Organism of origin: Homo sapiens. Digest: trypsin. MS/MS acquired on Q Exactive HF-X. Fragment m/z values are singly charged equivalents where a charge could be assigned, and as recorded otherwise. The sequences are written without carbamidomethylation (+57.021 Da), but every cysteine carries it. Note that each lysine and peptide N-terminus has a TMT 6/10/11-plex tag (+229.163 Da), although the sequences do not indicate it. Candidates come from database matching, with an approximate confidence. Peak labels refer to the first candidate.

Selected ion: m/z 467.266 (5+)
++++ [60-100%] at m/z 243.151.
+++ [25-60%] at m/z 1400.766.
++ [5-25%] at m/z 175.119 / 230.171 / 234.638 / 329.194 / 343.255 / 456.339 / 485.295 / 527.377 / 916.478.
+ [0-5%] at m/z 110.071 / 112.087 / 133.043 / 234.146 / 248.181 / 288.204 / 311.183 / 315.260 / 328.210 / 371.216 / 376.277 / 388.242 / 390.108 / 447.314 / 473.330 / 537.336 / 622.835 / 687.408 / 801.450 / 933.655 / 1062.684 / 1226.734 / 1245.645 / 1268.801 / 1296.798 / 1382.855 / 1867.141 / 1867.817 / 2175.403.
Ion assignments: y1+ = 376.277 | y2+ = 447.314 | b1+ = 343.255 | b3+ = 537.336 | b6+ = 1062.684 | b8+ = 1296.798 | a1+ = 315.260 | a8+ = 1268.801 | Imm-H = 110.071 | Imm-C(cam) = 133.043 | intact tag = 230.171
Likeliest peptide: LHGAPKPHACPTCAK
Est. probability: 0.90
PTMs: only the fixed ones; Formula: C94[13C]12H173N26[15N]3O25S2; Calculated monoisotopic mass: 2331.2912 Da; Intensity explained: 15%; Cleavages seen: 6 of 14; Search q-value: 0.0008; From protein: Zinc finger and BTB domain-containing protein 48 (ZBTB48, P10074); Protein positions: 400-414; Species: Homo sapiens; Precursor neutral mass: 2331.294 Da; Residues the ladder does not order: H2-G3, A4-K6, P7-H8, A9-C13